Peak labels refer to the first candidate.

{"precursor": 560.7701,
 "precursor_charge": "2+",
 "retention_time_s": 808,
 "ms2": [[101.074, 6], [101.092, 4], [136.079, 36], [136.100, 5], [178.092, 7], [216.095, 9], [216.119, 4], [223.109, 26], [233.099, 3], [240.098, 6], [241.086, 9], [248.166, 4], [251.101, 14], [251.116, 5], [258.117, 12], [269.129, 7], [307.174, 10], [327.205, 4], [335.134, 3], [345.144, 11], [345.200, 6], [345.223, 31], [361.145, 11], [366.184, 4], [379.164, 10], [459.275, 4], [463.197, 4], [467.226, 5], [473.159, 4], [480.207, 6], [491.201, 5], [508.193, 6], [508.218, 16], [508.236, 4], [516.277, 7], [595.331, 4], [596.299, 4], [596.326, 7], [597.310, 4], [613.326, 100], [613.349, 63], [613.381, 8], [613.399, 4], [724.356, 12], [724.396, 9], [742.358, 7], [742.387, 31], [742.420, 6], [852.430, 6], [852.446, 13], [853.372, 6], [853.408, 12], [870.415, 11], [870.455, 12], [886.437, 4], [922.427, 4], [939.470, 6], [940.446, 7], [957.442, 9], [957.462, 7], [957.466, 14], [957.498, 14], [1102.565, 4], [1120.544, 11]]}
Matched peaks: [(248.17, "y2 +TK"), (345.22, "y3 +P"), (516.28, "y5 +GN"), (613.33, "y6 +P"), (307.17, "y6++"), (742.39, "y7 +E"), (870.42, "y8 +Q"), (957.46, "y9 +S"), (251.10, "b2 +YS"), (379.16, "b3 +Q"), (508.19, "b4 +E"), (327.21, "y3-H2O"), (595.33, "y6-H2O"), (596.30, "y6-NH3"), (724.36, "y7-H2O"), (852.43, "y8-H2O"), (853.41, "y8-NH3"), (939.47, "y9-H2O"), (940.45, "y9-NH3"), (233.10, "b2-H2O"), (361.15, "b3-H2O"), (136.08, "a1"), (223.11, "a2"), (480.21, "a4"), (216.10, "SQ internal"), (345.14, "SQE internal"), (467.23, "PGNPT internal"), (101.07, "imm. Q")]
Shortlist: {"YSQEPGNPTK": 0.99}
PTMs: none
Chemical formula: C48H73N13O18
Calculated mass: 1119.5197 Da
Intensity explained: 57%
Bonds covered: 7 of 9
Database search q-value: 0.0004
Observed mass: 1119.526 Da

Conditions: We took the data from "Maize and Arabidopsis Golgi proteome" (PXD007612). Species in the dataset: Arabidopsis thaliana and Zea mays. Peptides were generated by digestion with trypsin. Instrument of acquisition: TripleTOF 5600.